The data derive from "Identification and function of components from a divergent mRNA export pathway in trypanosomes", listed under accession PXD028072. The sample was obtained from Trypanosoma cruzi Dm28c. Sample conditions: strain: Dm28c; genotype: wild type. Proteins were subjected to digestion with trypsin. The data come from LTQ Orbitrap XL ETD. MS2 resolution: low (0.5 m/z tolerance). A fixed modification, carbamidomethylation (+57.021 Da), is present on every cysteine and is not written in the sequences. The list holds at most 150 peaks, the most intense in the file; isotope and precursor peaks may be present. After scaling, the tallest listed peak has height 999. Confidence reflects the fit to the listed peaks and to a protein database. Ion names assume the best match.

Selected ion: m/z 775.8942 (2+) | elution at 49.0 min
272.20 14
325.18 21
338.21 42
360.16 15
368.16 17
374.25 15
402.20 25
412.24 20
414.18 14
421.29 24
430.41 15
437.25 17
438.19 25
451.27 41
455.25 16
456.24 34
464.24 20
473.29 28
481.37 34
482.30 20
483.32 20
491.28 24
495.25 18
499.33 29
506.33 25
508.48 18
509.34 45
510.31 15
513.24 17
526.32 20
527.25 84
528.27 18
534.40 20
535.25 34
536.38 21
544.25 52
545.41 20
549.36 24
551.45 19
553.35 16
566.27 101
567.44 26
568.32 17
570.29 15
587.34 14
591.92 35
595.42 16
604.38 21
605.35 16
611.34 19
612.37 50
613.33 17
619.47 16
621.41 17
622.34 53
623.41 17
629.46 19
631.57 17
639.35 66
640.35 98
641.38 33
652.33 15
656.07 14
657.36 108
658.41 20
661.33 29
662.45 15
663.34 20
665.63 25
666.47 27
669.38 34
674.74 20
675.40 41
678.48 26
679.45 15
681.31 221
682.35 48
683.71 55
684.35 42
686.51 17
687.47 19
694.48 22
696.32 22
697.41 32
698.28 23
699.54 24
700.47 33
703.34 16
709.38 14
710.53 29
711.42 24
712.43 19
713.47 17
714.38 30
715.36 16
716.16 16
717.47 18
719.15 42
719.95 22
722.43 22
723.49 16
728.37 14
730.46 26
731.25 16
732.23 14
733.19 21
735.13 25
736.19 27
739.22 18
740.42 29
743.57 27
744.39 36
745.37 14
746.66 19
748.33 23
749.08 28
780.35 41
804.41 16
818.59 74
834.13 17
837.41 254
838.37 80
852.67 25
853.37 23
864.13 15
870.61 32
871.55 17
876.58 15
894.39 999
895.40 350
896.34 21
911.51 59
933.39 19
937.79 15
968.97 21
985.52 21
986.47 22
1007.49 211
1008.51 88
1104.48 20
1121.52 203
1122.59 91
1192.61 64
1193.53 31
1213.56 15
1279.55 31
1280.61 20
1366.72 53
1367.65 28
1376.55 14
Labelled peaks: y2 338.21 | y3 451.27 | y4 566.27 | y5 681.31 | y6 780.35 | y7 837.41 | y8 894.39 | y9 1007.49 | y10 1121.52 | y11 1192.61 | y12 1279.55 | y13 1366.72 | b6 544.25 | b7 657.36 | b8 714.38 | b11 985.52 | y5-18 663.34 | y10-17 1104.48 | b6-18 526.32 | b6-17 527.25 | b7-18 639.35 | b8-18 696.32 | b8-17 697.41 | b10-17 853.37 | a5 402.20 | b7-17 or y12^2+ 640.35 | b6-17 isotope 528.27 | b6 isotope 545.41 | y4 isotope 567.44 | b7 isotope 658.41 | y5 isotope 682.35 | b8 isotope 715.36 | y7 isotope 838.37 | y8 isotope 895.40 | y9 isotope 1008.51 | y10 isotope 1122.59 | y11 isotope 1193.53 | y12 isotope 1280.61 | y13 isotope 1367.65
Match: IASSANLGGVDDLYR [near certain, 99%]
PTMs: none | Calculated mass: 1549.7736 Da | Mass error: +0.1 ppm | Explained intensity: 59% | Backbone bonds with an ion: 12 of 14 | Protein match: Clathrin heavy chain (TCDM_03193, V5BJW2) | Species: Trypanosoma cruzi | Order not fixed by the main ion series: I1-A2, Y14-R15